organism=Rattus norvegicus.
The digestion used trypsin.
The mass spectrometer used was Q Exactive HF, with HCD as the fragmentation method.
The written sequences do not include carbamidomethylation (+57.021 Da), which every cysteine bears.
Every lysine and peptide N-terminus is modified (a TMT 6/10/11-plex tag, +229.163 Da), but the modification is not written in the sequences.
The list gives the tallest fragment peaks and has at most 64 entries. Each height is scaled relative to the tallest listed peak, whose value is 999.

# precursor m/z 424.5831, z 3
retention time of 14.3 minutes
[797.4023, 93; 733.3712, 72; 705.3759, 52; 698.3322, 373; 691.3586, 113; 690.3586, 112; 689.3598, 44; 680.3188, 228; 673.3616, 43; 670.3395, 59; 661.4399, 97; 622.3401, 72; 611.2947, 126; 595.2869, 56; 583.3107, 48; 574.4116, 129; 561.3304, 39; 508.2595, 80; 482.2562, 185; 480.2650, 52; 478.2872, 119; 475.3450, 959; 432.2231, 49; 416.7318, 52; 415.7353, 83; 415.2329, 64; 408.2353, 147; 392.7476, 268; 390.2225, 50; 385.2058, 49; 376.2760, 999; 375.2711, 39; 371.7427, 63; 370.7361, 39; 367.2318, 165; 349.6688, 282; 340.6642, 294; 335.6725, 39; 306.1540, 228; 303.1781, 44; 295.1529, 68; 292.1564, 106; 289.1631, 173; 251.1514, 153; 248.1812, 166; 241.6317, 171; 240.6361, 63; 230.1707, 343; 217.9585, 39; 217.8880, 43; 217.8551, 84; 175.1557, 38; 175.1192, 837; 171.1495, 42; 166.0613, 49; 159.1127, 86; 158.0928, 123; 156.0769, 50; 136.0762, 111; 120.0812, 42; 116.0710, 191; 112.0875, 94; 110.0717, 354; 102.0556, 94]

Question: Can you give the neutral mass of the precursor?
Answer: That works out to 1270.727 Da: (m/z − 1.00728) × 3.

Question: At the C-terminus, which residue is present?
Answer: It is lysine (K).

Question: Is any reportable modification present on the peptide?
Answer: Yep: deamidation on N2.

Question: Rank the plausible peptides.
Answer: HN(deam)ESVVK (near certain)

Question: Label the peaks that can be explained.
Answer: 102.0556 [imm E], 110.0717 [imm H], 230.1707 [tag ion], 241.6317 [b2²⁺], 306.1540 [b3²⁺], 340.6642 [b4-H2O²⁺], 349.6688 [b4²⁺], 367.2318 [b1], 376.2760 [y1], 475.3450 [y2], 482.2562 [b2], 574.4116 [y3], 583.3107 [a3], 611.2947 [b3], 661.4399 [y4], 670.3395 [a4], 680.3188 [b4-H2O], 698.3322 [b4], 797.4023 [b5]

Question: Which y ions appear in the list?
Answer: y1, y2, y3 and y4.

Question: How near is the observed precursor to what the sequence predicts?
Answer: Calculated m/z 424.5835 implies an error of -1.0 ppm.

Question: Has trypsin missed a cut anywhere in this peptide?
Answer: None.